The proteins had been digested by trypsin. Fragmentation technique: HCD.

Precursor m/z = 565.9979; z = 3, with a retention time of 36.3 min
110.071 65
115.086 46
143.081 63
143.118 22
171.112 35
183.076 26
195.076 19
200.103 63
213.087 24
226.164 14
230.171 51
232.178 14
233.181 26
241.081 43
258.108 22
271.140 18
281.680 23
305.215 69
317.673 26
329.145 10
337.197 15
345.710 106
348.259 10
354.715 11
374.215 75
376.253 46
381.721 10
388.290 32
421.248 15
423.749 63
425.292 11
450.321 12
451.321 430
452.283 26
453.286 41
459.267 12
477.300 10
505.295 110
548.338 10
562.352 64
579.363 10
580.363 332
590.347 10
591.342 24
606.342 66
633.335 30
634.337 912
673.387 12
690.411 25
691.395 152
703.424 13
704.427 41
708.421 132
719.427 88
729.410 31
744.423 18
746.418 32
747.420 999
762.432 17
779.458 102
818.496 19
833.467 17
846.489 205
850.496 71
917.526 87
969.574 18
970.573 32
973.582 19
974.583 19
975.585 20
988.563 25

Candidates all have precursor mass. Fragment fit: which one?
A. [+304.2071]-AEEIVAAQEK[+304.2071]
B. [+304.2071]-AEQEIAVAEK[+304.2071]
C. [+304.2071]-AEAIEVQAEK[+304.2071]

A fits best. b and y ions matched to peaks: 14 for A, 5 for B and 7 for C.

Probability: 99%
Peaks accounted for: 451.321 y1, 226.164 y1^2+, 580.363 y2, 708.421 y3, 354.715 y3^2+, 779.458 y4, 850.496 y5, 376.253 b1, 505.295 b2, 634.337 b3, 747.420 b4, 846.489 b5, 917.526 b6, 988.563 b7, 562.352 y2-H2O, 281.680 y2-H2O^2+, 690.411 y3-H2O, 691.395 y3-NH3, 345.710 y3-H2O^2+, 762.432 y4-NH3, 381.721 y4-NH3^2+, 833.467 y5-NH3, 729.410 b4-H2O, 348.259 a1, 477.300 a2, 606.342 a3, 719.427 a4, 818.496 a5, 115.086 int AA-CO, 143.081 int AA, 143.118 int VA-CO, 171.112 int VA, 200.103 int AQ, 258.108 int QE, 271.140 int AAQ, 329.145 int AQE, 305.215 intact tag